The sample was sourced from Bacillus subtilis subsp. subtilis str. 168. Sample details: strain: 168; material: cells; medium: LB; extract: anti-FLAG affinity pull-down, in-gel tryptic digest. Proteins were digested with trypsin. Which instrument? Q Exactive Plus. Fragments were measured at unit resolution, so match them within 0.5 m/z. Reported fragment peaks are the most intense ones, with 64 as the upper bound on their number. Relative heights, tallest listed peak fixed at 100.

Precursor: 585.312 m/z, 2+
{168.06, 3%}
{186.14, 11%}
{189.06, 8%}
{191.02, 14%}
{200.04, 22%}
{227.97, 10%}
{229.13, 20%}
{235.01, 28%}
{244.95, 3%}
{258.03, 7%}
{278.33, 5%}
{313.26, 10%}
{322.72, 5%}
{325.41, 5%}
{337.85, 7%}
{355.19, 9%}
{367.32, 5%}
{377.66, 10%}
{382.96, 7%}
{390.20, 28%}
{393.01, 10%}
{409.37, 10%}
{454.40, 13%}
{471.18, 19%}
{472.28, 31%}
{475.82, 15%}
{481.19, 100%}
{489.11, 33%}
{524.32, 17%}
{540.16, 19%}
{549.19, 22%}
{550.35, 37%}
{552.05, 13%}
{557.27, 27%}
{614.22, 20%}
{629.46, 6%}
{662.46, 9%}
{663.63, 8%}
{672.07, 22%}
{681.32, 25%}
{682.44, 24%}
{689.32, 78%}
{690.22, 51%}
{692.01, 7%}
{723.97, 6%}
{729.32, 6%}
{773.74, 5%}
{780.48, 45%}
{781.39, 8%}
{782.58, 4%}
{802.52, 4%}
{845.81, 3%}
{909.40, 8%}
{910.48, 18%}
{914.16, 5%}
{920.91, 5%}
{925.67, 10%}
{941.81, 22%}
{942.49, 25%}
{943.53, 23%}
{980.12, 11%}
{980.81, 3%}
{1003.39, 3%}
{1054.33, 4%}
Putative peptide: NIPGVTVVEANG
Confidence in the match: confident
Mods: none
Backbone bonds with an ion: 5 of 11
Species: Bacillus subtilis
Precursor neutral mass: 1168.609 Da
Termini: one end was not made by the enzyme
Ion assignments:
a2: 200.04
b2: 227.97
y4: 390.20
y5-H2O: 471.18
b5: 481.19
y5: 489.11
b7: 681.32
y7: 689.32
b8: 780.48
b8 iso1: 781.39
b9: 909.40
y10: 942.49